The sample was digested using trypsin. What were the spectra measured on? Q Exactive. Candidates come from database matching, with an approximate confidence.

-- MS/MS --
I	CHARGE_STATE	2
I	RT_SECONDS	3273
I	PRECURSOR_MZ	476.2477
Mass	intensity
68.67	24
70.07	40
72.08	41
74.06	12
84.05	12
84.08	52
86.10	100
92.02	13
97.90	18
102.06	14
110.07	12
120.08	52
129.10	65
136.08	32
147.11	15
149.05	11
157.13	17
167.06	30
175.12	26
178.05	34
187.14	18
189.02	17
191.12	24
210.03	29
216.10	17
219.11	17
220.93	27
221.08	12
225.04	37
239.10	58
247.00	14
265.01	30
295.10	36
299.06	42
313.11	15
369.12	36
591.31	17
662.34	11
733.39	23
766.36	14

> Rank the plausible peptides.
FAAASESLR
Probability correct: 0.98

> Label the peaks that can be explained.
- imm(E-H2O), 84.05
- imm(L/I), 86.10
- imm(E), 102.06
- imm(F), 120.08
- y1, 175.12
- a2, 191.12
- b2, 219.11
- y5, 591.31
- y6, 662.34
- y7, 733.39